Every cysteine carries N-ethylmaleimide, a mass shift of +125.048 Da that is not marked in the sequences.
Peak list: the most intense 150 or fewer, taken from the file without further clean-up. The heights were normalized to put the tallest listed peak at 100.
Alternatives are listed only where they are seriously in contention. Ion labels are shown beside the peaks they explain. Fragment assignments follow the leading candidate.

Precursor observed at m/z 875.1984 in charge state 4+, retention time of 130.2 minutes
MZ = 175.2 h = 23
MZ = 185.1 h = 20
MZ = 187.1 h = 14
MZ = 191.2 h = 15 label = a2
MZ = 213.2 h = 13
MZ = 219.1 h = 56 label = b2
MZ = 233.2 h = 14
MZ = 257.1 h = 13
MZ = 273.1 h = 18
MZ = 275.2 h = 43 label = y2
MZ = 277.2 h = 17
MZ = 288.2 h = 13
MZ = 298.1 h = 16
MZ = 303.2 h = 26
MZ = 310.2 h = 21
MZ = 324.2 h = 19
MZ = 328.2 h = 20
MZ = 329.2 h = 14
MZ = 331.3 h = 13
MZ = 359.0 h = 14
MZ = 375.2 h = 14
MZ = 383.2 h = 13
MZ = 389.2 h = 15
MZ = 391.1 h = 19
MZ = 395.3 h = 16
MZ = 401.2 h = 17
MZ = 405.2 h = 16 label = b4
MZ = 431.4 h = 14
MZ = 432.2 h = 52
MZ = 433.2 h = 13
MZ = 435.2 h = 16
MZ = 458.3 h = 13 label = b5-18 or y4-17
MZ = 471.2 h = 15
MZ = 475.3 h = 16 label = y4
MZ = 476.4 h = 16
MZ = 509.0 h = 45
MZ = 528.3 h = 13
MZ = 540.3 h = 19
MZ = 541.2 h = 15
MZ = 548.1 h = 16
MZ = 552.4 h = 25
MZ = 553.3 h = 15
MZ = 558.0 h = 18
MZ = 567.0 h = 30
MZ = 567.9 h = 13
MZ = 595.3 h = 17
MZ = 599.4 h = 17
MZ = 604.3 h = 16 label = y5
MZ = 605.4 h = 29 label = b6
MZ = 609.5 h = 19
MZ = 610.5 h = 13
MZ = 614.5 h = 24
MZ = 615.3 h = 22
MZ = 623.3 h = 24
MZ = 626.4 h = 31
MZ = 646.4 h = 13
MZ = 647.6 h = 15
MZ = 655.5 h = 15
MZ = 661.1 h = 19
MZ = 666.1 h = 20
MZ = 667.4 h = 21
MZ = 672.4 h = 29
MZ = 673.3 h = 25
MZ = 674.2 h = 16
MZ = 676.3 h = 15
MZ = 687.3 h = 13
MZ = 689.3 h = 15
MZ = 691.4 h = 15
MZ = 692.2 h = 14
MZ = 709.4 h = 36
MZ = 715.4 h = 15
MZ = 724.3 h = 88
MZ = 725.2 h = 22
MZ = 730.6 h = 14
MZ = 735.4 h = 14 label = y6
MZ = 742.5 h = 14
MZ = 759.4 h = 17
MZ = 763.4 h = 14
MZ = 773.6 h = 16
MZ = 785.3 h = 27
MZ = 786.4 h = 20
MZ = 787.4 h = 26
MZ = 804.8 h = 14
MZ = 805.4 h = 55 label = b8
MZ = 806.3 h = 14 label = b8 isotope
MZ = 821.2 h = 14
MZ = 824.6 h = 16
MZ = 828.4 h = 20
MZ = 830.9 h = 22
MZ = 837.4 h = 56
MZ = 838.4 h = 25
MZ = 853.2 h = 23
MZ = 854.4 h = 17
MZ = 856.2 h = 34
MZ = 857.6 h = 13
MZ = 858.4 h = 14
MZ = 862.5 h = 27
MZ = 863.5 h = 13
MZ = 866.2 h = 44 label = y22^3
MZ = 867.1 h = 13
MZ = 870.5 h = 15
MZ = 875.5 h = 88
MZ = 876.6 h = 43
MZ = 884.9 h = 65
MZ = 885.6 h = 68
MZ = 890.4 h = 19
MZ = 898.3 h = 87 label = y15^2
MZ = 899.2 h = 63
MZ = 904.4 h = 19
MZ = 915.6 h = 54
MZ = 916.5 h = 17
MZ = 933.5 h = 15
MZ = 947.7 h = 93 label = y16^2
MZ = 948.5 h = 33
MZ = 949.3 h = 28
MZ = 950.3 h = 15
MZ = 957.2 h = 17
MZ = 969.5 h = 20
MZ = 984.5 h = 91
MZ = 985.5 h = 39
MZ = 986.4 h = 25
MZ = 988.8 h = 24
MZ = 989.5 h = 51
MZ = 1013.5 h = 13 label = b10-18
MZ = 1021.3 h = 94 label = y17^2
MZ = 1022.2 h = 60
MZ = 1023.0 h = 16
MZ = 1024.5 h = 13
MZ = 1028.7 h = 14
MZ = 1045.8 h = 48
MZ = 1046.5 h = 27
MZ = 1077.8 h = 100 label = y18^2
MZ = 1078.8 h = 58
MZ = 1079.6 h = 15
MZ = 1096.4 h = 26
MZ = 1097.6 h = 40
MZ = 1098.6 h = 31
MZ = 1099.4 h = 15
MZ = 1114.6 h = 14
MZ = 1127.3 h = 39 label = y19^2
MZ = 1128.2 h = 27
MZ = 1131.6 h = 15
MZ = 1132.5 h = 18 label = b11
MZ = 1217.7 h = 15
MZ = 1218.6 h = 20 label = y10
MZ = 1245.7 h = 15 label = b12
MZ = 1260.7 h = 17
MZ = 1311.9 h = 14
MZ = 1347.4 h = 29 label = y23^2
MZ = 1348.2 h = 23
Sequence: FAVSAESLPETLVIFVADM[Oxidation]SRPWTVMESLQK
Match confidence: fair, 75%
Lower-ranked matches: FAVSAESLPETLVIFVADMSRPWTVM[Oxidation]ESLQK (speculative, 20%)
Protein: Cytoplasmic dynein 1 light intermediate chain 2 (DYNC1LI2, O43237)

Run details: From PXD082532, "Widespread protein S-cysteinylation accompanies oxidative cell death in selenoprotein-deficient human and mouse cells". Species in the dataset: Homo sapiens and Mus musculus. The study asks whether disrupting selenocysteine metabolism upstream of GPX4 drives oxidative cell death, measuring protein S-cysteinylation. PSTK-knockout human HT-1080 cells and Txnrd1-knockout mouse Pfa1 cells were treated with or without buthionine sulfoximine to deplete glutathione, in the presence of liproxstatin-1, and cysteinylated, NEM-capped and unmodified cysteines were quantified in the same run. Protease used: trypsin. The fragmentation method was HCD, and the measurements were made on Orbitrap Fusion Lumos. Fragment tolerance: 0.5 m/z.